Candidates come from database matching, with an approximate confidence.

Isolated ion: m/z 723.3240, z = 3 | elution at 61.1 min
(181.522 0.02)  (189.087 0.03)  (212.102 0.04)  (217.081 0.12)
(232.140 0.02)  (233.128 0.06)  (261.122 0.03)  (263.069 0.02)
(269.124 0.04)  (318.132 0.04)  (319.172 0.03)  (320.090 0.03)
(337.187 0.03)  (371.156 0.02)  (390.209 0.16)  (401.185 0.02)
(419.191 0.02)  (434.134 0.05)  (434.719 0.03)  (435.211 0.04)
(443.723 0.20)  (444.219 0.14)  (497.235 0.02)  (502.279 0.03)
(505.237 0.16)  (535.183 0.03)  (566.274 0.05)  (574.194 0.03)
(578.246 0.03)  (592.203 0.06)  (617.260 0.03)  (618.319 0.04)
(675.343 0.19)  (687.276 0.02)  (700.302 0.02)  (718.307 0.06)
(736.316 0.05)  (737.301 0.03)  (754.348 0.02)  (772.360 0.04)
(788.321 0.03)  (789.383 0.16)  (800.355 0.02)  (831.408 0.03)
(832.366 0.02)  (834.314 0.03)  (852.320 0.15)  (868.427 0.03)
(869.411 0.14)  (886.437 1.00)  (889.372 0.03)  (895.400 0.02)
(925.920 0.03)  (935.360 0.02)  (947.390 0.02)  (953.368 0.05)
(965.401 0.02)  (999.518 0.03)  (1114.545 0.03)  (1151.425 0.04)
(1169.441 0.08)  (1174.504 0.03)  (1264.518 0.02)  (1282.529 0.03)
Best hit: TDTPYGTGGGM[Oxidation]DLPNGLDASGR
ID confidence: 99%
Modifications: oxidation on M11 | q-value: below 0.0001 | Taxon: Pisum sativum | Observed mass: 2166.950 Da
Fragment assignments:
y2	232.140
y3	319.172
y4	390.209
y5	505.237
y6	618.319
y7	675.343
y8	789.383
y9	886.437
y9^2	443.723
y10	999.518
y11	1114.545
y19^2	925.920
b2	217.081
b3	318.132
b5	578.246
b7	736.316
b12	1169.441
b13	1282.529
y8-NH3	772.360
y9-H2O	868.427
y9-NH3	869.411
y9-H2O^2	434.719
y9-NH3^2	435.211
b6-H2O	617.260
b7-H2O	718.307
b10-H2O	889.372
b12-H2O	1151.425
b13-H2O	1264.518
a2	189.087
int PN	212.102
int PY-CO	233.128
int PY	261.122
int M[Oxidation]D	263.069
int PNG	269.124
int GM[Oxidation]D	320.090
int TPYG	419.191
int PNGLD	497.235

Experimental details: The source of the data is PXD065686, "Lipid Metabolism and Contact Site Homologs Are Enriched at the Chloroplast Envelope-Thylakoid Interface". The specimen is from Lathyrus oleraceus. Conditions of this sample: material: chloroplast membrane fraction; extract: sucrose gradient membrane fraction, in-gel tryptic digest. Digested with trypsin. Note that the instrument was Orbitrap Eclipse.